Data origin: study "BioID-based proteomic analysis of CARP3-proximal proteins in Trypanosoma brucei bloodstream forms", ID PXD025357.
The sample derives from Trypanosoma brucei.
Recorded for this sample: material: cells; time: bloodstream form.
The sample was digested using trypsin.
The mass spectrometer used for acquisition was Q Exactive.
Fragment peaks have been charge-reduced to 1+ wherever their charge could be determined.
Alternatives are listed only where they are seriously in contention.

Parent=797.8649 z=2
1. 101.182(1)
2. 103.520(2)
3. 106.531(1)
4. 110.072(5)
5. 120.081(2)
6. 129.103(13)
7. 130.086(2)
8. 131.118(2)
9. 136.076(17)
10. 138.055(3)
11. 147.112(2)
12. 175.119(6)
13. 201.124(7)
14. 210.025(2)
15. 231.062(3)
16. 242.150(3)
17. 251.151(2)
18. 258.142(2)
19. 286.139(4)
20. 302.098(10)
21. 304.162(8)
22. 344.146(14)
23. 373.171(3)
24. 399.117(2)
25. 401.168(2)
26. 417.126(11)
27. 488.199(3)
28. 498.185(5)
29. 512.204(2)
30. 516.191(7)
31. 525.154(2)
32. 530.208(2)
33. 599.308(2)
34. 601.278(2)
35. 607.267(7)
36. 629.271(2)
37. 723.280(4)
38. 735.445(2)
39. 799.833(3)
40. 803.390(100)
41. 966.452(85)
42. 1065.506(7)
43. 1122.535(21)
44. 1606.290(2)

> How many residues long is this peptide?
The peptide has 14 residues.

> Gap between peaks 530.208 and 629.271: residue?
Peak-to-peak difference 99.063; matches valine (V), residue mass 99.068.

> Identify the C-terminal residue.
Arginine, R.

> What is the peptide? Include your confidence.
IDDEGVYPVSSEER (almost certain)

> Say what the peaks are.
136.08: imm Y, 175.12: y1, 201.12: a2, 231.06: int(DD), 286.14: int(EGV), 302.10: int(DEG), 304.16: y2, 344.15: b3, 401.17: int(DEGV), 417.13: int(DDEG), 512.20: b5-H2O, 530.21: b5, 601.28: a6, 607.27: y5, 629.27: b6, 803.39: y7, 966.45: y8, 1065.51: y9, 1122.54: y10

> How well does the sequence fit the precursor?
Calculated m/z 797.8652 implies an error of -0.4 ppm.

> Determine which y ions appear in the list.
y1, y2, y5, y7, y8, y9 and y10.